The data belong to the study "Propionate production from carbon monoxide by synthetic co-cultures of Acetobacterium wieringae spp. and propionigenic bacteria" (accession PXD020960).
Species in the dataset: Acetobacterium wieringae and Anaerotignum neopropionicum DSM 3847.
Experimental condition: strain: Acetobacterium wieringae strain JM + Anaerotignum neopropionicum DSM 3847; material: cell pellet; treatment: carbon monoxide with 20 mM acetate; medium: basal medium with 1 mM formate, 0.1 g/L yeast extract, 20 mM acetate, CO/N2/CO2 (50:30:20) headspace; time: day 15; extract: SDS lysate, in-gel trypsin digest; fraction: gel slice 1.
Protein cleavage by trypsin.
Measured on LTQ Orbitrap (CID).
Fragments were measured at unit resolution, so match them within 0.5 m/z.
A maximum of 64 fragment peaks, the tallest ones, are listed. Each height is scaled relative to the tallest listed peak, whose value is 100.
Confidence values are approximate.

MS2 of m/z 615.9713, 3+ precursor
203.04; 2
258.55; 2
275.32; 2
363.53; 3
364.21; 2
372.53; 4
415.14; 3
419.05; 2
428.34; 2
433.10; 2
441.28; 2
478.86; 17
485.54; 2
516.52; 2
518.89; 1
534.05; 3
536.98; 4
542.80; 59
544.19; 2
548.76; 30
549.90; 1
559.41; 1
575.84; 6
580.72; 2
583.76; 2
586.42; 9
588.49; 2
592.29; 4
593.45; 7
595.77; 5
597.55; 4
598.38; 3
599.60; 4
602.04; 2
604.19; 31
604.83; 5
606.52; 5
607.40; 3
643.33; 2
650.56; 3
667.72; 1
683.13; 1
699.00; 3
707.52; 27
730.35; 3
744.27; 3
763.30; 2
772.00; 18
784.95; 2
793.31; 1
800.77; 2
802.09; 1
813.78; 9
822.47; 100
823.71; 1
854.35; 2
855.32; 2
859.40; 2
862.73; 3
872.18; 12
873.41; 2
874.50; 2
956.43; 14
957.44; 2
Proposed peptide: AMTENNTQPEVDAAVKK (confident, 99%)
Elemental formula: C76H128N22O29S | Theoretical neutral mass: 1844.8938 Da | Error: -1.0 ppm | Observed mass: 1844.892 Da | Termini: one end was not made by the enzyme
Interpreted peaks:
203.04; 2 (?)
258.55; 2 (?)
275.32; 2 (?)
363.53; 3 (?)
364.21; 2 (?)
372.53; 4 (?)
415.14; 3 (b4-H2O)
419.05; 2 (?)
428.34; 2 (?)
433.10; 2 (?)
441.28; 2 (?)
478.86; 17 (y9++)
485.54; 2 (?)
516.52; 2 (?)
518.89; 1 (?)
534.05; 3 (?)
536.98; 4 (?)
542.80; 59 (y10++)
544.19; 2 (?)
548.76; 30 (y15+++)
549.90; 1 (?)
559.41; 1 (?)
575.84; 6 (?)
580.72; 2 (?)
583.76; 2 (?)
586.42; 9 (y16-H2O+++)
588.49; 2 (?)
592.29; 4 (?)
593.45; 7 (y11++)
595.77; 5 (?)
597.55; 4 (?)
598.38; 3 (?)
599.60; 4 (?)
602.04; 2 (?)
604.19; 31 (?)
604.83; 5 (?)
606.52; 5 (?)
607.40; 3 (?)
643.33; 2 (?)
650.56; 3 (y12++)
667.72; 1 (?)
683.13; 1 (?)
699.00; 3 (?)
707.52; 27 (y13++)
730.35; 3 (y7)
744.27; 3 (b7-H2O)
763.30; 2 (?)
772.00; 18 (y14++)
784.95; 2 (?)
793.31; 1 (?)
800.77; 2 (?)
802.09; 1 (?)
813.78; 9 (y15-H2O++ or y15-NH3++)
822.47; 100 (y15++)
823.71; 1 (?)
854.35; 2 (?)
855.32; 2 (?)
859.40; 2 (?)
862.73; 3 (?)
872.18; 12 (?)
873.41; 2 (?)
874.50; 2 (?)
956.43; 14 (y9)
957.44; 2 (y9 isotope)